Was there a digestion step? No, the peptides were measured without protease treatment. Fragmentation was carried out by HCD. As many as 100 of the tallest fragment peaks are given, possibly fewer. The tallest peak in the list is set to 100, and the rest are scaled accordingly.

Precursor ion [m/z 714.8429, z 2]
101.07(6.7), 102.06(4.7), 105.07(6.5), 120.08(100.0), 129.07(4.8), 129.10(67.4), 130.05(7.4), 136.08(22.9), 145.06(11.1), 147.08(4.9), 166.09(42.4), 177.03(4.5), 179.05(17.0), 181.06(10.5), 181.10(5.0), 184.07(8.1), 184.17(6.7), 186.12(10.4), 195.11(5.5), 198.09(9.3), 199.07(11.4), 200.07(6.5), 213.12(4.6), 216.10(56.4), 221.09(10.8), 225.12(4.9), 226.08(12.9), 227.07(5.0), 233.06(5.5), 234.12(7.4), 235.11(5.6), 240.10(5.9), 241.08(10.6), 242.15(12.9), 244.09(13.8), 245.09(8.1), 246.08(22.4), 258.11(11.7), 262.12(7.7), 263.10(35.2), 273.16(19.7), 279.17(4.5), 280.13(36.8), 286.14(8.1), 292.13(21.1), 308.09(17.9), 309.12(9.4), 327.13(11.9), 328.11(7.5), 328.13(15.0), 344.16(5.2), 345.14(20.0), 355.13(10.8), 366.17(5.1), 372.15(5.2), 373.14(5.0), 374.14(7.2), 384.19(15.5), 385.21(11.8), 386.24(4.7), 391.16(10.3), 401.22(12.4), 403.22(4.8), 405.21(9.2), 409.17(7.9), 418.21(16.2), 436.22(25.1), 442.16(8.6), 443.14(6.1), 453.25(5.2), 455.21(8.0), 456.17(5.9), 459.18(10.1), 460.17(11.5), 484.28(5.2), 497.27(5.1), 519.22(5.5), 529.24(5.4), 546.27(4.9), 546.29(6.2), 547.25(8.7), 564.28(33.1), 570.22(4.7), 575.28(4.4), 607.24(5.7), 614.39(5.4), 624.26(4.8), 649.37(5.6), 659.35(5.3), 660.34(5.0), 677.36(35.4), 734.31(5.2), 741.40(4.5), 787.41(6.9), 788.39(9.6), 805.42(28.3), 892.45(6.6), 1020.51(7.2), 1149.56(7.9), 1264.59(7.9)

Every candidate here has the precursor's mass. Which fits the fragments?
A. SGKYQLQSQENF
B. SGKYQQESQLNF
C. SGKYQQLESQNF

Select A (SGKYQLQSQENF).

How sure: confident, 99%
Fragment ions:
101.07 → immonium Q
102.06 → immonium E
120.08 → immonium F
136.08 → immonium Y
145.06 → b(2)
166.09 → y(1)
186.12 → int. GK
198.09 → int. QS-H2O
216.10 → int. QS
226.08 → int. EN-H2O
240.10 → int. QE-H2O
242.15 → int. QL
244.09 → int. EN
258.11 → int. QE
262.12 → y(2)-H2O
263.10 → y(2)-NH3
273.16 → b(3)
280.13 → y(2)
292.13 → int. YQ
327.13 → int. SQE-H2O
344.16 → int. QSQ
345.14 → int. SQE
372.15 → int. QEN
391.16 → y(3)-H2O
403.22 → b(7) 2+
405.21 → int. YQL
409.17 → y(3)
418.21 → b(4)-H2O
436.22 → b(4)
459.18 → int. SQEN
519.22 → y(4)-H2O
546.27 → b(5)-H2O
547.25 → b(5)-NH3
564.28 → b(5)
575.28 → b(10) 2+
607.24 → y(5)-NH3
624.26 → y(5)
649.37 → a(6)
659.35 → b(6)-H2O
660.34 → b(6)-NH3
677.36 → b(6)
734.31 → y(6)-H2O
787.41 → b(7)-H2O
788.39 → b(7)-NH3
805.42 → b(7)
892.45 → b(8)
1020.51 → b(9)
1149.56 → b(10)